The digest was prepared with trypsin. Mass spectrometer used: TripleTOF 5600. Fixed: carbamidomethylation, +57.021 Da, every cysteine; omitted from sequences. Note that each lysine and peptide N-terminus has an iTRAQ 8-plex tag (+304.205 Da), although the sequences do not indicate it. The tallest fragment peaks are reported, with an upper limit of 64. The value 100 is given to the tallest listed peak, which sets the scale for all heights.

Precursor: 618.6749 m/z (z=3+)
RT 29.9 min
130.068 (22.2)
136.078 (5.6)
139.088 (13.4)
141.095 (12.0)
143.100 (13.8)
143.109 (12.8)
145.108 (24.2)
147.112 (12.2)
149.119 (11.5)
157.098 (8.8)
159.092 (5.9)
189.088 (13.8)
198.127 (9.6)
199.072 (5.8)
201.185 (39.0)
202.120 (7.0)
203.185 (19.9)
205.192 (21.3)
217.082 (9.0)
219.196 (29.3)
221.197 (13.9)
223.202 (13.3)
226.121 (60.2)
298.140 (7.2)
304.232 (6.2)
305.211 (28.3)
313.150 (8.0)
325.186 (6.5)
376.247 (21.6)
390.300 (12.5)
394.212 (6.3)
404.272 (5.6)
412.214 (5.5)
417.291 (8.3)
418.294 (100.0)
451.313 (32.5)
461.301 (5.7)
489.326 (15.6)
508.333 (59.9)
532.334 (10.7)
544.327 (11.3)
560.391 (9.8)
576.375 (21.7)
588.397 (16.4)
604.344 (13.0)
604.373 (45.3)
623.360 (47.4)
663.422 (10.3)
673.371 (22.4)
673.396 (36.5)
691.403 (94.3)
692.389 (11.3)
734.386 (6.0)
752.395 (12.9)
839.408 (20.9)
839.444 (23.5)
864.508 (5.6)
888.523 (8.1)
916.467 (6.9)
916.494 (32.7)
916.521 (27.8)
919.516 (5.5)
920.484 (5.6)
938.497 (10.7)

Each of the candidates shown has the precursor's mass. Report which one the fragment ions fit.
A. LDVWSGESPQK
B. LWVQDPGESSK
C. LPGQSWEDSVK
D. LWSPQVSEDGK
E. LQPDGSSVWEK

D = LWSPQVSEDGK. Matching b and y ions: 2 for A, 3 for B, 2 for C, 10 for D and 2 for E.

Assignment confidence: firm, 99%
Fragment matches: 159.092 imm W | 217.082 int. SE | 305.211 tag ion | 313.150 int. SPQ | 325.186 int. PQV | 390.300 a(1) | 412.214 int. SPQV | 418.294 b(1) | 451.313 y(1) | 508.333 y(2) | 576.375 a(2) | 604.373 b(2) | 623.360 y(3) | 663.422 a(3) | 673.396 b(3)-H2O | 691.403 b(3) | 734.386 y(4)-H2O | 752.395 y(4) | 839.444 y(5) | 888.523 a(5) | 916.521 b(5) | 920.484 y(6)-H2O | 938.497 y(6)